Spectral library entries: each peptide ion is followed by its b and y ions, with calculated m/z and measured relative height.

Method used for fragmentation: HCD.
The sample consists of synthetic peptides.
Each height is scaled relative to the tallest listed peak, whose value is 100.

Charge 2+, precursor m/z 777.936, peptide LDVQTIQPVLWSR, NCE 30
175.119	6 (y1)
229.118	17 (b2)
262.151	12 (y2)
328.187	10 (b3)
379.221	1 (y6^2+)
443.251	1 (y7^2+)
448.230	14 (y3)
456.245	6 (b4)
557.293	11 (b5)
561.314	11 (y4)
660.383	3 (y5)
670.377	4 (b6)
757.436	100 (y6)
885.494	82 (y7)
998.578	44 (y8)
1099.626	68 (y9)
1227.684	17 (y10)
1326.753	1 (y11)
1441.780	1 (y12)

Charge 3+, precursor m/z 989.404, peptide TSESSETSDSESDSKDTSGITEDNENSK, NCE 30
189.087	83 (b2)
234.145	27 (y2)
318.130	24 (b3)
348.188	30 (y3)
405.162	22 (b4)
477.230	15 (y4)
492.194	9 (b5)
591.273	45 (y5)
706.300	31 (y6)
812.868	17 (y15^2+)
835.343	33 (y7)
913.898	12 (y17^2+)
936.391	100 (y8)
978.419	9 (y18^2+)
1021.935	17 (y19^2+)
1049.475	20 (y9)
1079.449	18 (y20^2+)
1106.496	39 (y10)
1122.965	35 (y21^2+)
1173.489	43 (y22^2+)
1193.528	24 (y11)
1281.526	14 (y24^2+)
1294.576	29 (y12)
1325.042	24 (y25^2+)
1409.603	24 (y13)

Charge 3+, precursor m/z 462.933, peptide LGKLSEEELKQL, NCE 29
132.102	48 (y1)
171.113	16 (b2)
250.166	2 (b5^2+)
251.173	8 (y4^2+)
260.160	57 (y2)
299.208	46 (b3)
314.687	13 (b6^2+)
315.695	1 (y5^2+)
379.208	20 (b7^2+)
380.216	2 (y6^2+)
388.255	72 (y3)
412.292	28 (b4)
443.729	11 (b8^2+)
500.271	8 (b9^2+)
501.340	51 (y4)
544.795	2 (y9^2+)
564.319	7 (b10^2+)
608.843	10 (y10^2+)
628.348	100 (b11^2+)
630.382	31 (y5)
637.354	90 (y11^2+)
757.409	25 (b7)
759.425	13 (y6)
886.452	34 (b8)
888.467	6 (y7)
975.499	12 (y8)
999.536	16 (b9)
1088.583	9 (y9)
1127.631	8 (b10)

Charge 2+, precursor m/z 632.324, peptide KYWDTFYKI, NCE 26
132.102	13 (y1)
260.197	54 (y2)
292.166	48 (b2)
423.260	12 (y3)
593.272	18 (b4)
671.376	31 (y5)
786.403	19 (y6)
841.388	44 (b6)
972.483	70 (y7)
1004.451	100 (b7)
1132.546	14 (b8)
1135.546	74 (y8)

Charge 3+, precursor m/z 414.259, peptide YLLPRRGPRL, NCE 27
132.102	7 (y1)
277.155	46 (b2)
299.693	8 (y5^2+)
385.256	3 (y3)
390.239	4 (b3)
400.250	21 (b6^2+)
426.270	61 (y7^2+)
428.761	4 (b7^2+)
442.277	19 (y4)
482.812	100 (y8^2+)
539.354	73 (y9^2+)
643.393	3 (b5)

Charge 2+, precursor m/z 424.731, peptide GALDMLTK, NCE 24
129.066	32 (b2)
147.113	8 (y1)
242.150	7 (b3)
248.160	16 (y2)
357.177	2 (b4)
360.702	31 (y6^2+)
361.245	8 (y3)
396.220	3 (y7^2+)
488.217	1 (b5)
492.285	26 (y4)
607.312	87 (y5)
720.396	100 (y6)

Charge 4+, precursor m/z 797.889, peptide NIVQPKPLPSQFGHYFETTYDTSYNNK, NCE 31
147.113	15 (y1)
228.134	100 (b2)
261.156	22 (y2)
313.151	4 (y5^2+)
327.203	39 (b3)
363.674	3 (y6^2+)
375.199	23 (y3)
455.261	11 (b4)
502.720	4 (y8^2+)
538.262	28 (y4)
625.294	38 (y5)
726.342	47 (y6)
772.423	11 (b14^2+)
823.354	12 (y13^2+)
841.369	62 (y7)
853.954	10 (b15^2+)
992.010	14 (b17^2+)
1004.432	29 (y8)
1042.534	11 (b18^2+)
1105.480	7 (y9)
1150.000	8 (y19^2+)
1174.589	6 (b20^2+)
1206.527	6 (y10)
1206.543	6 (y20^2+)
1255.069	13 (y21^2+)
1335.570	6 (y11)

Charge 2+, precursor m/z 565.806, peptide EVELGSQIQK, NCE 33
147.113	16 (y1)
229.118	26 (b2)
275.171	19 (y2)
330.687	1 (y6^2+)
358.161	14 (b3)
387.229	1 (y7^2+)
388.255	17 (y3)
516.314	7 (y4)
603.346	17 (y5)
660.367	100 (y6)
773.452	44 (y7)
902.494	43 (y8)

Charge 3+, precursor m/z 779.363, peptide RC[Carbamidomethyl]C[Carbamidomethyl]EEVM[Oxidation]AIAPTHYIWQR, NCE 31
175.119	12 (y1)
303.178	4 (y2)
317.139	1 (b2)
368.131	7 (b5^2+)
417.665	17 (b6^2+)
451.735	24 (y6^2+)
477.170	6 (b3)
489.257	14 (y3)
491.183	42 (b7^2+)
502.259	7 (y7^2+)
526.702	18 (b8^2+)
550.785	32 (y8^2+)
583.244	2 (b9^2+)
586.304	20 (y9^2+)
602.341	20 (y4)
606.212	7 (b4)
642.846	2 (y10^2+)
678.365	1 (y11^2+)
735.255	35 (b5)
751.882	2 (y12^2+)
765.404	36 (y5)
786.342	2 (b13^2+)
834.323	37 (b6)
867.873	2 (b14^2+)
902.463	20 (y6)
981.359	13 (b7)
1003.511	13 (y7)
1052.396	34 (b8)
1100.564	100 (y8)
1165.480	8 (b9)
1171.601	43 (y9)
1236.517	14 (b10)
1284.685	6 (y10)
1355.722	6 (y11)

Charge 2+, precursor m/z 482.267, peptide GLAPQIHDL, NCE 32
132.102	3 (y1)
171.113	93 (b2)
242.150	14 (b3)
247.129	7 (y2)
313.169	1 (y5^2+)
339.203	15 (b4)
361.695	100 (y6^2+)
384.188	61 (y3)
397.214	10 (y7^2+)
497.272	25 (y4)
580.345	1 (b6)
625.330	16 (y5)
722.383	67 (y6)
793.420	22 (y7)

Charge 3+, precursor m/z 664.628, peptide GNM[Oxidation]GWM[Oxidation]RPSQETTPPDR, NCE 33
172.072	31 (b2)
175.119	52 (y1)
242.629	20 (y4^2+)
319.107	7 (b3)
387.199	14 (y3)
484.251	100 (y4)
585.299	44 (y5)
642.321	53 (y11^2+)
686.347	52 (y6)
715.838	55 (y12^2+)
808.878	25 (y13^2+)
815.389	33 (y7)
837.389	86 (y14^2+)
910.906	20 (y15^2+)
1127.533	20 (y10)